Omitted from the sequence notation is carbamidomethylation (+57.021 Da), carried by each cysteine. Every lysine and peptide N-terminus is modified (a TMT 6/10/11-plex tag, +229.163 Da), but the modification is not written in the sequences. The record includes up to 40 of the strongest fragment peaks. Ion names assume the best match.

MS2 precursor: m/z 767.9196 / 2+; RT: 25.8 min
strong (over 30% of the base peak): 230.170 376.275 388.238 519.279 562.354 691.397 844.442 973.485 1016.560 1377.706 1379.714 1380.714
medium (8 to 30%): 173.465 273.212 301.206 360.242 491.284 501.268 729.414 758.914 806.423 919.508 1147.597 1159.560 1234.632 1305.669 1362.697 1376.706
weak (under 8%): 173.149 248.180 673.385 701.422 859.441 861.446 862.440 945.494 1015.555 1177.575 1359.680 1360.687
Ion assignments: y1 = 376.28, y2 = 562.35, y3 = 691.40, y4 = 806.42, y5 = 919.51, y6 = 1016.56, y7 = 1147.60, y8 = 1234.63, b1 = 301.21, b2 = 388.24, b3 = 519.28, b5 = 729.41, b6 = 844.44, b7 = 973.49, b8 = 1159.56, y3-H2O = 673.39, b3-H2O = 501.27, a1 = 273.21, a2 = 360.24, a3 = 491.28, a5 = 701.42, a7 = 945.49, prec-H2O 2+ = 758.91, cleaved tag = 230.17
Call: ASMPLDEWK (99%)
Mass error: -1.3 ppm
Cleavages seen: 8 of 8
From protein: Elongation factor 1-gamma-like protein (CTHT_0067860, G0SGX0)
Residues: 263-271
Organism: Chaetomium thermophilum
Neutral mass: 1533.825 Da
Order not fixed by the main ion series: none

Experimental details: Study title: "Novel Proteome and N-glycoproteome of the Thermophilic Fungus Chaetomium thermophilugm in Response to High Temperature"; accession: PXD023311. Species: Thermochaetoides thermophila. Recorded for this sample: strain: CGMCC 3.17990; material: mycelium; medium: CCM medium; time: 3 days growth; temperature: 30, 50 and 55 °C mixed in one TMT set; fraction: 1. The protein sample was treated with trypsin for digestion. The instrument in this experiment was Q Exactive Plus; ions were fragmented by HCD.